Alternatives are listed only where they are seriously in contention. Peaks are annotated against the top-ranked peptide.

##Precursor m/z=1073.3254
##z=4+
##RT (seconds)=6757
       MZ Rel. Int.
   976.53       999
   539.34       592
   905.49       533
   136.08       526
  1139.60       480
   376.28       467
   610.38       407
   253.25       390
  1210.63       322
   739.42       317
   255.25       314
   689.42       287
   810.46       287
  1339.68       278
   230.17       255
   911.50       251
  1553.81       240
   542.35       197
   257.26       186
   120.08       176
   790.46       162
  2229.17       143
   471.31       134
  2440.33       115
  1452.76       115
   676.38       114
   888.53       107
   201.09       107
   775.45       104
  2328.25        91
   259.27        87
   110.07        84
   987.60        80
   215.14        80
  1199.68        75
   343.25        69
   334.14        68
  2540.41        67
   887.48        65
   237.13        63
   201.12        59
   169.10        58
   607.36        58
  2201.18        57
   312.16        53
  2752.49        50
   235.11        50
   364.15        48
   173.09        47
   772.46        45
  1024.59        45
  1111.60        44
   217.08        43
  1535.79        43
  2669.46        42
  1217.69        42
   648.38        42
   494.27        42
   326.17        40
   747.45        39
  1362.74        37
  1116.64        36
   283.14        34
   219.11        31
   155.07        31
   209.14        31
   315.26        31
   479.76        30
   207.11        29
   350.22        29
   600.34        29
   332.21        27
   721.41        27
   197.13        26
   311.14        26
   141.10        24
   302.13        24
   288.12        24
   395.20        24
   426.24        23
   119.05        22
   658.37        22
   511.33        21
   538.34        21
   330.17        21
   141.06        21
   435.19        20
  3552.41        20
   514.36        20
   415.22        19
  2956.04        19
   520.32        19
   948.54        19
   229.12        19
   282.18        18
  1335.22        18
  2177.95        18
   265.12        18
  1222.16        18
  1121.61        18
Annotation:
- 376.28: y1
- 539.34: y2
- 610.38: y3
- 739.42: y4
- 810.46: y5
- 911.50: y6
- 1024.59: y7
- 343.25: b1
- 471.31: b2
- 542.35: b3
- 689.42: b4
- 790.46: b5
- 905.49: b6
- 976.53: b7
- 1139.60: b8
- 1210.63: b9
- 1339.68: b10
- 1452.76: b11
- 1553.81: b12
- 2229.17: b19
- 2328.25: b20
- 2540.41: b22
- 2669.46: b23
- 1335.22: b23++
- 721.41: y4-H2O
- 1121.61: y8-H2O
- 772.46: b5-H2O
- 887.48: b6-H2O
- 1535.79: b12-H2O
- 2752.49: b24-H2O
- 315.26: a1
- 514.36: a3
- 1111.60: a8
- 2201.18: a19
- 141.10: int(PA-CO)
- 169.10: int(PA)
- 173.09: int(TA)
- 197.13: int(LT-H2O)
- 201.09: int(AE)
- 201.12: int(LS)
- 207.11: int(AY-CO)
- 215.14: int(LT)
- 217.08: int(TD)
- 219.11: int(AF)
- 229.12: int(VE)
- 235.11: int(AY)
- 265.12: int(TY)
- 282.18: int(PAL)
- 283.14: int(YF-CO)
- 288.12: int(TDA)
- 302.13: int(TAE)
- 311.14: int(YF)
- 312.16: int(VET-H2O)
- 330.17: int(VET)
- 334.14: int(FAD)
- 350.22: int(LHV)
- 364.15: int(FTD)
- 395.20: int(SGLH)
- 415.22: int(AELT)
- 426.24: int(PALSG)
- 435.19: int(AFTD)
- 110.07: Imm-H
- 120.08: Imm-F
- 136.08: Imm-Y
- 230.17: intact tag
Peptide: (tmt)-LQAFTDAYAELTPALSGLHVLVETYFADLTAEAYK(tmt)
P(correct): 99%
Other candidates: none found
Modifications: a TMT 6/10/11-plex tag on the N-terminus and a TMT 6/10/11-plex tag on K35
Mass error: +4.0 ppm
Share of listed intensity explained: 79%
Cleavages seen: 23 of 34
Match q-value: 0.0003
Protein: Putative vitamin B-12-independent methionine synthase (A1Z263)
Residues: 106-140

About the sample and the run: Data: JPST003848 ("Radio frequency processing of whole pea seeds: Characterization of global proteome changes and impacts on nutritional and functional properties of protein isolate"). The sample material stems from Lathyrus oleraceus subsp. oleraceus. Protein isolate from pea seeds, TMT labelling, fractionation into 8 fractions per plex, LC-MS/MS on Q Exactive. Enzymatic digestion was performed using trypsin. The experiment used Q Exactive as its mass spectrometer.